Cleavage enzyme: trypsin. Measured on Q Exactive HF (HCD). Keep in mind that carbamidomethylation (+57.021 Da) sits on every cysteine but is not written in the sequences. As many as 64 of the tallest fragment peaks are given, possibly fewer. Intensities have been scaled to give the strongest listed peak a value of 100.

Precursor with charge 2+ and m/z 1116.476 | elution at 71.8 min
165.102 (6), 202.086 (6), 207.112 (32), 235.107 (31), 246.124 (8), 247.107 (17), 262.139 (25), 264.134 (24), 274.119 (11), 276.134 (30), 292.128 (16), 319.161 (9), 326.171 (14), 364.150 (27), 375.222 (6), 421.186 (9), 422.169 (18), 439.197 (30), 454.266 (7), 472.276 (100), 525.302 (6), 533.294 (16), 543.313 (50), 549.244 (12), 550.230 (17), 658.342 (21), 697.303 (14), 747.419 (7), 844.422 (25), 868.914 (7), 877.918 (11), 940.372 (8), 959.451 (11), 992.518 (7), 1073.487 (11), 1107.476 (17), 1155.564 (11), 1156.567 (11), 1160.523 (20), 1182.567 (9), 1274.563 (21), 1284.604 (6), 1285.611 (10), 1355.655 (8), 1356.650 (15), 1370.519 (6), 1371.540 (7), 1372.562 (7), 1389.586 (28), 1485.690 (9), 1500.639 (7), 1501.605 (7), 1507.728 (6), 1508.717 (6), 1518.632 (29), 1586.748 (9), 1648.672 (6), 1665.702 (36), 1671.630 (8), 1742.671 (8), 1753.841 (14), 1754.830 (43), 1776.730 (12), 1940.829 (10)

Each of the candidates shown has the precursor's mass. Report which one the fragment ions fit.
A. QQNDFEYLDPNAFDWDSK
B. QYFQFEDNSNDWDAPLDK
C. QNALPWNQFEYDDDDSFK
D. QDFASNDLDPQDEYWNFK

B: QYFQFEDNSNDWDAPLDK. A count of matched b and y ions gives 0 for A, 16 for B, 0 for C and 0 for D.

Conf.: very strong, 99%
Annotation:
262.14  y2
375.22  y3
472.28  y4
543.31  y5
658.34  y6
844.42  y7
959.45  y8
1073.49  y9
1160.52  y10
1274.56  y11
1389.59  y12
1518.63  y13
1665.70  y14
1940.83  y16
292.13  b2
439.20  b3
454.27  y4-H2O
525.30  y5-H2O
1372.56  y12-NH3
1501.61  y13-NH3
1648.67  y14-NH3
1776.73  y15-NH3
274.12  b2-H2O
421.19  b3-H2O
422.17  b3-NH3
549.24  b4-H2O
550.23  b4-NH3
697.30  b5-NH3
1370.52  b11-H2O
1671.63  b13-H2O
1742.67  b14-H2O
264.13  a2
1107.48  p-H2O^2
276.13  int. FQ
326.17  int. PLD
Probably co-isolated: AYELPATEAEYNMTITIGDK/2 at m/z 1115.53, with b2 235.11, y3 319.16, b3 364.15, y5 533.29, y7 747.42, y10 1155.56, y11 1284.60, y12 1355.66, y16 1753.84